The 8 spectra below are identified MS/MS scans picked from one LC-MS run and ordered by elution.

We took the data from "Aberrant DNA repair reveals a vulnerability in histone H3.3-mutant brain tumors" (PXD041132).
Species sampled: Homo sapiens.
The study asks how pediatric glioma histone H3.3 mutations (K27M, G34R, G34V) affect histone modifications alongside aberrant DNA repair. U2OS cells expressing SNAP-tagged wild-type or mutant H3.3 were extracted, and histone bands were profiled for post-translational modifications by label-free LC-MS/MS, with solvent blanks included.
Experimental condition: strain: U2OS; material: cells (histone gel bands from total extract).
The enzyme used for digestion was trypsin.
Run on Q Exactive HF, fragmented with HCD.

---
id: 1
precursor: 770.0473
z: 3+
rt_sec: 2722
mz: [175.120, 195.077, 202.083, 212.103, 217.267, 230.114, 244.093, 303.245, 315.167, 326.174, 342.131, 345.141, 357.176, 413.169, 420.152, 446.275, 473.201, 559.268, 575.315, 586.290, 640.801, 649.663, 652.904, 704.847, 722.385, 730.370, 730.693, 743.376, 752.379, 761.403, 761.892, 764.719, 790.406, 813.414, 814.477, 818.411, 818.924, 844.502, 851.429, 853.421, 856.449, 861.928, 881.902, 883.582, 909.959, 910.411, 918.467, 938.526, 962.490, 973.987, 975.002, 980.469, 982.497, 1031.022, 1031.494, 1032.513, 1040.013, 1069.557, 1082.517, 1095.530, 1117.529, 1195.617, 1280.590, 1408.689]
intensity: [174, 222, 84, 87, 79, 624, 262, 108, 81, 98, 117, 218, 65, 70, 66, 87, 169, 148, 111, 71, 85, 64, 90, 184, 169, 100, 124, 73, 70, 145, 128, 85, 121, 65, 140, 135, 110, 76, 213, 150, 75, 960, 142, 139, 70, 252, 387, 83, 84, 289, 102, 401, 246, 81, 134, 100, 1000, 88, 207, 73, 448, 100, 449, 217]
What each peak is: 175.120 is y1 +R, 446.275 is y3 +K[Propionyl]S, 575.315 is y4 +E, 722.385 is y5 +F, 851.429 is y6 +E, 980.469 is y7 +E, 1117.529 is y8 +H, 559.268 is y8(2+), 1280.590 is y9 +Y, 640.801 is y9(2+), 1408.689 is y10 +K, 704.847 is y10(2+), 818.411 is y12(2+) +NI, 861.928 is y13(2+) +S, 918.467 is y14(2+) +I, 982.497 is y15(2+) +Q, 1040.013 is y16(2+) +D, 230.114 is b2 +TQ, 345.141 is b3 +D, 473.201 is b4 +Q, 586.290 is b5 +I, 752.379 is y11-H2O(2+), 853.421 is y13-NH3(2+), 909.959 is y14-NH3(2+), 973.987 is y15-NH3(2+), 1031.494 is y16-NH3(2+), 1095.530 is y17-NH3(2+), 212.103 is b2-H2O, 202.083 is internal SN, 244.093 is internal QD, 315.167 is internal ISN, 357.176 is internal DQI
Assignment: TQDQISNIKYHEEFEK[Propionyl]SR
Conf.: 0.90
Elemental formula: C100H154N28O35
Explained intensity: 69%
Source protein: LIM and SH3 domain protein 1 (LASP1, Q14847)
Protein's organism: Homo sapiens

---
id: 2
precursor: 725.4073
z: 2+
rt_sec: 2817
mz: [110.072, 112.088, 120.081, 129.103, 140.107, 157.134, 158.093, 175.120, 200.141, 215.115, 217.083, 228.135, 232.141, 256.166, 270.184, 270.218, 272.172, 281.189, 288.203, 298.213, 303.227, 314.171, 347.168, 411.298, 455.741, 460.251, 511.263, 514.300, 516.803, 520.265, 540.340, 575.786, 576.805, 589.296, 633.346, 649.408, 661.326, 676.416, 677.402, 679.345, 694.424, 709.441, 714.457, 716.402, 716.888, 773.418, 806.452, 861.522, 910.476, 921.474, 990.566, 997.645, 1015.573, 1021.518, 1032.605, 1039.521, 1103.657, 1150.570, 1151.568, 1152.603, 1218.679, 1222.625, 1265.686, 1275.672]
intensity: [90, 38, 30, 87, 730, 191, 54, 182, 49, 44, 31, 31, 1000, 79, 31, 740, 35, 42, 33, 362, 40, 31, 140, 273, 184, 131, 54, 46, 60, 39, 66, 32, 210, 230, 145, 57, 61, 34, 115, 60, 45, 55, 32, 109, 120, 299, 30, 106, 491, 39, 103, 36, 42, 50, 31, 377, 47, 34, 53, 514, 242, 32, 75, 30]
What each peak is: 175.120 is y1 +R, 232.141 is y2 +G, 347.168 is y3 +D, 460.251 is y4 +I, 589.296 is y5 +E, 773.418 is y6 +K[Propionyl], 910.476 is y7 +H, 455.741 is y7(2+), 1039.521 is y8 +E, 520.265 is y8(2+), 1152.603 is y9 +L, 576.805 is y9(2+), 1265.686 is y10 +L, 633.346 is y10(2+), 298.213 is b2 +K[Propionyl]L, 411.298 is b3 +L, 540.340 is b4 +E, 677.402 is b5 +H, 861.522 is b6 +K[Propionyl], 990.566 is b7 +E, 1103.657 is b8 +I, 1218.679 is b9 +D, 158.093 is y1-NH3, 215.115 is y2-NH3, 511.263 is y8-H2O(2+), 281.189 is b2-NH3, 157.134 is a1, 270.218 is a2, 649.408 is a5, 716.402 is parent-H2O(2+), 716.888 is parent-NH3(2+), 314.171 is internal K[Propionyl]E, 110.072 is Imm-H, 112.088 is Imm-R-NH3
Assignment: K[Propionyl]LLEHK[Propionyl]EIDGR
Conf.: 0.90
Elemental formula: C64H108N18O20
Explained intensity: 78%
Source protein: 26S proteasome regulatory subunit 10B (PSMC6, P62333)
Protein's organism: Homo sapiens

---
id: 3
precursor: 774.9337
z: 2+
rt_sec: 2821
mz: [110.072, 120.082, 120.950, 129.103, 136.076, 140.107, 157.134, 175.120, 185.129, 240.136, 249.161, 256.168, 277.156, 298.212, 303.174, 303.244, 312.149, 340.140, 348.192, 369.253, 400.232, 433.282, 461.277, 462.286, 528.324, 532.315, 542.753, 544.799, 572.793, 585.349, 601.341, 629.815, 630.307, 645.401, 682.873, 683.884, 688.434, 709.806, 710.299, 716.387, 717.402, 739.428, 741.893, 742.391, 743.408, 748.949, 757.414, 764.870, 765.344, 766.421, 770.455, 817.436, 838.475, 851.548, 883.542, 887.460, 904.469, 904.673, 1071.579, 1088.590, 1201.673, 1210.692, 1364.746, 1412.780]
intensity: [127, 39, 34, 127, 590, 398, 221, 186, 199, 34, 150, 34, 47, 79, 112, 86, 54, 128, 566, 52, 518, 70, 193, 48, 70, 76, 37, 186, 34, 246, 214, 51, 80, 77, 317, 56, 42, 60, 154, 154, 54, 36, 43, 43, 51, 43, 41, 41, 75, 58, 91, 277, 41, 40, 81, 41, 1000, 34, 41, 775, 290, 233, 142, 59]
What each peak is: 175.120 is y1 +R, 400.232 is y3 +PQ, 528.324 is y4 +K, 585.349 is y5 +G, 716.387 is y6 +M, 817.436 is y7 +T, 904.469 is y8 +S, 1088.590 is y9 +K[Propionyl], 544.799 is y9(2+), 1201.673 is y10 +I, 601.341 is y10(2+), 1364.746 is y11 +Y, 682.873 is y11(2+), 185.129 is b2 +AL, 348.192 is b3 +Y, 461.277 is b4 +I, 645.401 is b5 +K[Propionyl], 157.134 is a2, 433.282 is a4, 766.421 is parent-NH3(2+), 249.161 is internal LY-CO, 277.156 is internal LY, 298.212 is internal IK[Propionyl], 136.076 is Imm-Y
Assignment: ALYIK[Propionyl]STMGKPQR
Conf.: 0.90
Elemental formula: C69H117N19O19S
Explained intensity: 69%
Source protein: Large ribosomal subunit protein uL1 (RPL10A, P62906)
Protein's organism: Homo sapiens

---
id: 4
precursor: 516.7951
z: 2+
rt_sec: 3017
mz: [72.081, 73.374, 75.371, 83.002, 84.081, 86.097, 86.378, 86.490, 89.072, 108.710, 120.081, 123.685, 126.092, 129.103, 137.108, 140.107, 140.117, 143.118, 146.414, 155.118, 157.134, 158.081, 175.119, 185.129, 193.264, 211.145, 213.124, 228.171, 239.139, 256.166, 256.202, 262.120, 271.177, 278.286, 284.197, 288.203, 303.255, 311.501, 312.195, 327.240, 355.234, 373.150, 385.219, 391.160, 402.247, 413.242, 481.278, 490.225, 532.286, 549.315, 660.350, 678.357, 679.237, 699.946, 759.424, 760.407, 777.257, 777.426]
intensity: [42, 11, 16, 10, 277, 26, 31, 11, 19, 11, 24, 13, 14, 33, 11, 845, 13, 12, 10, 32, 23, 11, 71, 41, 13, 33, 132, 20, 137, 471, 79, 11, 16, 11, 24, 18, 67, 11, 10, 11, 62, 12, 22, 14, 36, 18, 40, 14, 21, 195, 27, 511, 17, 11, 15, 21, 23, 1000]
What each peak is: 175.119 is y1 +R, 288.203 is y2 +I, 402.247 is y3 +N, 549.315 is y4 +F, 678.357 is y5 +E, 777.426 is y6 +V, 481.278 is y7(2+) +K[Propionyl], 256.166 is b2 +AK[Propionyl], 355.234 is b3 +V, 271.177 is y2-NH3, 385.219 is y3-NH3, 532.286 is y4-NH3, 660.350 is y5-H2O, 760.407 is y6-NH3, 239.139 is b2-NH3, 228.171 is a2, 327.240 is a3, 256.202 is internal K[Propionyl]V-CO, 262.120 is internal FN, 284.197 is internal K[Propionyl]V, 373.150 is internal EFN-H2O, 391.160 is internal EFN, 413.242 is internal K[Propionyl]VE, 72.081 is Imm-V, 86.097 is Imm-L/I, 120.081 is Imm-F
Assignment: AK[Propionyl]VEFNIR
Conf.: 0.90
Elemental formula: C47H77N13O13
Explained intensity: 62%
Source protein: SERPINE1 mRNA-binding protein 1 (SERBP1, Q8NC51)
Protein's organism: Homo sapiens

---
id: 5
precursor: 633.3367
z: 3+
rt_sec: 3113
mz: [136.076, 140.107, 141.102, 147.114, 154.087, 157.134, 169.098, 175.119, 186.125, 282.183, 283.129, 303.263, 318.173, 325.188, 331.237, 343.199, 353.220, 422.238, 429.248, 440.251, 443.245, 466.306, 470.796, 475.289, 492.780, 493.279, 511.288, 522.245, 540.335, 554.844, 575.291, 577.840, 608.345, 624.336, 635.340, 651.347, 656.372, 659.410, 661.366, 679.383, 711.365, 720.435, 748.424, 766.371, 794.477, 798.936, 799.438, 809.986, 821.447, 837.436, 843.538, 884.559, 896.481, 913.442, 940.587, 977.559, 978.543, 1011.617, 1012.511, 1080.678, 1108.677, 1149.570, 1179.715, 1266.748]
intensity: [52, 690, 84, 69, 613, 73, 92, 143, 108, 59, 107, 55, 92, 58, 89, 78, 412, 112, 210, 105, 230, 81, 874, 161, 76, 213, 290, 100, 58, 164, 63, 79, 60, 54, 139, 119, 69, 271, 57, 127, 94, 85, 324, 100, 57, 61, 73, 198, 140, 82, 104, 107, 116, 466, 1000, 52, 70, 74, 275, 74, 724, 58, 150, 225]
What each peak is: 175.119 is y1 +R, 651.347 is y4 +EYK[Propionyl], 766.371 is y5 +D, 913.442 is y6 +F, 1012.511 is y7 +V, 1149.570 is y8 +H, 575.291 is y8(2+), 635.340 is b5, 318.173 is b5(2+), 748.424 is b6 +L, 443.245 is b7(2+) +H, 492.780 is b8(2+) +V, 136.076 is Imm-Y, 493.279 is b8(2+) iso1
Assignment: NRNHLLHVFDEYK[Propionyl]R picked at isotope +1
Conf.: 0.90
Elemental formula: C85H129N27O23
Explained intensity: 21%
Source protein: Annexin A4 (ANXA4, P09525)
Protein's organism: Homo sapiens

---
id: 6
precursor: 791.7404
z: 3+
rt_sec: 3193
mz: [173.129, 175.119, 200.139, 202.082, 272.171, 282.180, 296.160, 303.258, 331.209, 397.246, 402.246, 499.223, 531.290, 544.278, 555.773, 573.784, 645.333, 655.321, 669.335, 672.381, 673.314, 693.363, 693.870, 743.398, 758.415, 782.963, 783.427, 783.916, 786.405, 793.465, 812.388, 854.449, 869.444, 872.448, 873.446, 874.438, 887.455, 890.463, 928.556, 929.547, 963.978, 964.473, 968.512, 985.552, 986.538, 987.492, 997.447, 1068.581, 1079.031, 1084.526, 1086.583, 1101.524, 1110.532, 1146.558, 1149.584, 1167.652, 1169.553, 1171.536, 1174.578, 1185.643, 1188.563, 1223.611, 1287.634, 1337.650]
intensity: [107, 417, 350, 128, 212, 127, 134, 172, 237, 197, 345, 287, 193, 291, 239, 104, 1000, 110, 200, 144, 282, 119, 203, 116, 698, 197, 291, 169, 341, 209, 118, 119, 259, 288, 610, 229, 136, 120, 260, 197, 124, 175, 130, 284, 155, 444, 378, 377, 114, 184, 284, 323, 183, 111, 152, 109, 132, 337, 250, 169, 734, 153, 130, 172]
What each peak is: 175.119 is y1 +R, 331.209 is y3 +GV, 402.246 is y4 +A, 531.290 is y5 +E, 645.333 is y6 +N, 758.415 is y7 +I, 873.446 is y8 +D, 987.492 is y9 +N, 1101.524 is y10 +N, 1188.563 is y11 +S, 1287.634 is y12 +V, 200.139 is b2 +AK, 743.398 is b6, 872.448 is b7 +E, 985.552 is b8 +L, 1086.583 is b9 +T, 1185.643 is b10 +V, 693.870 is b12(2+) +SN, 1171.536 is y11-NH3, 1079.031 is y19-NH3(2+), 854.449 is b7-H2O, 968.512 is b8-NH3, 1068.581 is b9-H2O, 1167.652 is b10-H2O, 202.082 is internal SN, 544.278 is internal PDFK[Propionyl], 786.405 is internal PDFK[Propionyl]EL
Assignment: AKPDFK[Propionyl]ELTVSNNDINEAGVR
Conf.: 0.85
Alternative assignments: another sequence or form [0.15]
Elemental formula: C102H165N29O36
Explained intensity: 56%
Source protein: Ribonuclease inhibitor (RNH1, P13489)
Protein's organism: Homo sapiens

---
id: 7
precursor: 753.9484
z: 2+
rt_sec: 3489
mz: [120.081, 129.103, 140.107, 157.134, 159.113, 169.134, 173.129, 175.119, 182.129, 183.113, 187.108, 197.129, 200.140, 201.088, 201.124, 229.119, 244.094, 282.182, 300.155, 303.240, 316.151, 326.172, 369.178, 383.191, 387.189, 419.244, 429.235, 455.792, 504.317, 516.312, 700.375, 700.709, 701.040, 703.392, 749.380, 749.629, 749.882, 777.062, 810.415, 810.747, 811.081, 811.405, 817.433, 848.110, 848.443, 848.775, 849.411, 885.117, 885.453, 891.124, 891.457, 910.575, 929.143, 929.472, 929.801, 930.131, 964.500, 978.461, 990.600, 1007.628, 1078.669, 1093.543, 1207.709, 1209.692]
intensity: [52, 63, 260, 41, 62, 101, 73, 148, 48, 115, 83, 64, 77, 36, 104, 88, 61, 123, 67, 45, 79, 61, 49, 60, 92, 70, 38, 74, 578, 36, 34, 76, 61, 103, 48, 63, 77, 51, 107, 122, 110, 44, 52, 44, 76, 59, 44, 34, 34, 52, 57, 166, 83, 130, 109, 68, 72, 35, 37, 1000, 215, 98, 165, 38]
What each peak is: 175.119 is y1 +R, 516.312 is y4 +LVE, 910.575 is y7 +PK[Propionyl]I, 455.792 is y7(2+), 1007.628 is y8 +P, 504.317 is y8(2+), 1078.669 is y9 +A, 1207.709 is y10 +E, 201.124 is b2 +LS, 429.235 is b4 +VE, 990.600 is y8-NH3, 183.113 is b2-H2O, 282.182 is b3-H2O, 173.129 is a2, 159.113 is internal SV-CO, 187.108 is internal SV, 201.088 is internal EA, 229.119 is internal VE, 300.155 is internal VEA, 316.151 is internal SVE, 387.189 is internal SVEA
Assignment: LSVEAPPK[Propionyl]ILVER
Conf.: 0.90
Elemental formula: C69H119N17O20
Explained intensity: 53%
Source protein: IST1 homolog (IST1, P53990)
Protein's organism: Homo sapiens

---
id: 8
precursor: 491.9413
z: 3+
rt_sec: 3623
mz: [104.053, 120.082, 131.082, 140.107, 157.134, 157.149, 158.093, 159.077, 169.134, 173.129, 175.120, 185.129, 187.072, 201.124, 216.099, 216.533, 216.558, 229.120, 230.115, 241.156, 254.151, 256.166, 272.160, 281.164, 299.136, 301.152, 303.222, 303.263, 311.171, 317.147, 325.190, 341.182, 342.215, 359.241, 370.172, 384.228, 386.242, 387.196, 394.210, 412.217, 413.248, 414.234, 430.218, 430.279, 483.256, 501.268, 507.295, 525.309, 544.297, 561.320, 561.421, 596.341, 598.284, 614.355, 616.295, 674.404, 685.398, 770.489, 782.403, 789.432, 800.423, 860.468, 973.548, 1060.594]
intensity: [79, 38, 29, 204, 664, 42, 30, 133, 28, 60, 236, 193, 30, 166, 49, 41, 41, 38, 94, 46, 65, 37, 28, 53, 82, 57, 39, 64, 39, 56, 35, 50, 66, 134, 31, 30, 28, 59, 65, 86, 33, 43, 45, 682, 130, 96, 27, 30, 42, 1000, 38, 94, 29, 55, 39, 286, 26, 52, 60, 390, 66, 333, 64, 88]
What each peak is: 175.120 is y1 +R, 359.241 is y2 +K[Propionyl], 430.279 is y3 +A, 561.320 is y4 +M, 281.164 is y4(2+), 674.404 is y5 +I, 789.432 is y6 +D, 860.468 is y7 +A, 973.548 is y8 +L, 1060.594 is y9 +S, 185.129 is b2 +AI, 414.234 is b5 +TGA, 501.268 is b6 +S, 614.355 is b7 +L, 800.423 is b9 +AD, 158.093 is y1-NH3, 342.215 is y2-NH3, 413.248 is y3-NH3, 544.297 is y4-NH3, 325.190 is b4-H2O, 483.256 is b6-H2O, 596.341 is b7-H2O, 782.403 is b9-H2O, 157.134 is a2, 386.242 is a5, 131.082 is internal TG-CO, 159.077 is internal TG, 173.129 is internal SL-CO, 187.072 is internal AD, 201.124 is internal SL, 216.099 is internal GAS, 229.120 is internal DI, 230.115 is internal TGA, 254.151 is internal ITG-H2O, 256.166 is internal AK[Propionyl], 272.160 is internal ITG, 317.147 is internal TGAS, 104.053 is Imm-M
Assignment: AITGASLADIMAK[Propionyl]R
Conf.: 0.90
Elemental formula: C63H112N18O20S
Explained intensity: 81%
Source protein: Large ribosomal subunit protein eL24 (RPL24, P83731)
Protein's organism: Homo sapiens